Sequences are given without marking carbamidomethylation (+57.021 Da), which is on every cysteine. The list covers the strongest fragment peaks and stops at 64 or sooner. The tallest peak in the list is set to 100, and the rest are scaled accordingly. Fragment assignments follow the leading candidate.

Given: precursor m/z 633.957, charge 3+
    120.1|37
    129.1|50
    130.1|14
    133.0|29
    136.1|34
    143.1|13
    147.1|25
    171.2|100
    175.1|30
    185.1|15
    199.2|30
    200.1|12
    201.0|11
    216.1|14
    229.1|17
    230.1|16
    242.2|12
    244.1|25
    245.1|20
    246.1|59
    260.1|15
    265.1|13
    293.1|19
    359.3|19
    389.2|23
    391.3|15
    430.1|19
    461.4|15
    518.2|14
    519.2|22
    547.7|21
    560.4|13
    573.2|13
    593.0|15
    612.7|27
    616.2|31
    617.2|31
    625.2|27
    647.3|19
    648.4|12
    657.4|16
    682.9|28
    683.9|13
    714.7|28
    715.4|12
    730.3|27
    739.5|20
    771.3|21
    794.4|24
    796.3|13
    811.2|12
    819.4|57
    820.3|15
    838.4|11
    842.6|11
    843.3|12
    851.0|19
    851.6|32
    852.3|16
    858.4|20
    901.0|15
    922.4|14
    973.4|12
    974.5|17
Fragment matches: imm F 120.1, a2 171.2, y1 175.1, b2 199.2, b3 359.3, y3 391.3, y4 or y8++ 519.2, y9++ 593.0, y5 647.3, y10++ 657.4, y11++ 714.7, y12++ 771.3, y6 794.4, y13++ 851.6, y14++ 901.0, y7 922.4
Top candidate: VVCIDEFDKM[+15.9949]QQTDR
Reliability: secure
Mods: oxidation on M10
Chemical formula: C78H126N22O29S2
Intensity explained: 31%
Precursor neutral mass: 1898.849 Da

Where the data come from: Sample: Plasmodium berghei anka. Conditions of this sample: strain: ANKA. MS2 resolution: low (0.5 m/z tolerance).